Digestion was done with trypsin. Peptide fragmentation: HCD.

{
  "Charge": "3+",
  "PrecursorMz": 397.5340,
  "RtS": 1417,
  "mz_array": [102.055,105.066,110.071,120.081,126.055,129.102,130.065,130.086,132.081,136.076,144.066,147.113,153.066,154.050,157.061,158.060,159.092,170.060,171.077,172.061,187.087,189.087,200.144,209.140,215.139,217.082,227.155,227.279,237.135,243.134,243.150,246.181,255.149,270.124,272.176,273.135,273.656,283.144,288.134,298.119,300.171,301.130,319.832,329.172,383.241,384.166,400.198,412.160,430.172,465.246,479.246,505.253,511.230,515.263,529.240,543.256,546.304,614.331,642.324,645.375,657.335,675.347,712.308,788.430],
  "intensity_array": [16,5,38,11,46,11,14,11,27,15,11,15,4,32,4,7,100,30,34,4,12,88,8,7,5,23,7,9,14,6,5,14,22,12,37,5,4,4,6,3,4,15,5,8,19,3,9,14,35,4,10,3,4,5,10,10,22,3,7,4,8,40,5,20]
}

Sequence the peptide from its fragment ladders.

The precursor, m/z 397.5340 with charge state 3+, has neutral mass 1189.580 Da.

The y series goes from the C-terminus, and its starting value is water plus a proton (19.018):
y1 147.113: +128.095 = K
y2 246.181: +99.068 = V
y3 383.241: +137.060 = H
y4 546.304: +163.063 = Y
y5 675.347: +129.043 = E
y6 788.430: +113.083 = L/I
The whole peptide (MH+) lies 402.16 above the last y ion, matching residues not identified by this step

Result: [402.16]LEYHVK, incomplete where a mass is shown. Any L could be I.

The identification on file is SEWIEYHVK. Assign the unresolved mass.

SEW accounts for the 402.16 gap (calc. 402.154).
The whole peptide comes to 1189.577 Da, against 1189.580 measured.

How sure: 99%
Fragment ions: 147.113 is y1, 246.181 is y2, 383.241 is y3, 546.304 is y4, 273.656 is y4++, 675.347 is y5, 788.430 is y6, 217.082 is b2, 129.102 is y1-H2O, 130.086 is y1-NH3, 657.335 is y5-H2O, 329.172 is y5-H2O++, 479.246 is y7-NH3++, 189.087 is a2, 209.140 is HV-CO internal, 215.139 is IE-CO internal, 237.135 is HV internal, 243.134 is IE internal, 272.176 is WI-CO internal, 273.135 is YH-CO internal, 300.171 is WI internal, 301.130 is YH internal, 400.198 is YHV internal, 412.160 is EYH-H2O internal, 430.172 is EYH internal, 529.240 is EYHV internal, 543.256 is IEYH internal, 102.055 is imm. E, 110.071 is imm. H, 136.076 is imm. Y, 159.092 is imm. W